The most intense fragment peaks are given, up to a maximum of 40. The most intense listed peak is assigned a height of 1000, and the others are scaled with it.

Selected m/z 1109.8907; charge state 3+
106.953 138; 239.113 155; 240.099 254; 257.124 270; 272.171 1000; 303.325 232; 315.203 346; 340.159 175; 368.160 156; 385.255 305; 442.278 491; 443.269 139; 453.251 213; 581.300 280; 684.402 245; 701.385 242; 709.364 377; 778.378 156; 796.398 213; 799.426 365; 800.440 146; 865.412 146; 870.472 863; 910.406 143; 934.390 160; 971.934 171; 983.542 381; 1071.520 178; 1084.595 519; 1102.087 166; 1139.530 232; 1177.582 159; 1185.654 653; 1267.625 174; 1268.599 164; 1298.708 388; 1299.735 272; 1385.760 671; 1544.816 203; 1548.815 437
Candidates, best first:
#1 NPQLQQSSQQQQQQQYSLTTLADELGLPR: very high, 99%
Modified residues: none
Mass error: +0.3 ppm
Intensity explained: 71%
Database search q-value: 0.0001
Residues the ladder does not order: N1-Q3, S8-Q10, E24-L25, P28-R29
Labelled peaks: 257.124 = internal QQ; 272.171 = y2; 340.159 = b3; 385.255 = y3; 442.278 = y4; 453.251 = b4; 581.300 = b5; 684.402 = y6; 709.364 = b6; 778.378 = b7-18; 796.398 = b7; 799.426 = y7; 865.412 = b8-18; 870.472 = y8; 983.542 = y9; 1084.595 = y10; 1139.530 = b10; 1185.654 = y11; 1267.625 = b11; 1298.708 = y12; 1385.760 = y13; 1548.815 = y14

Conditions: Enzyme: trypsin. Fragmentation was done with HCD.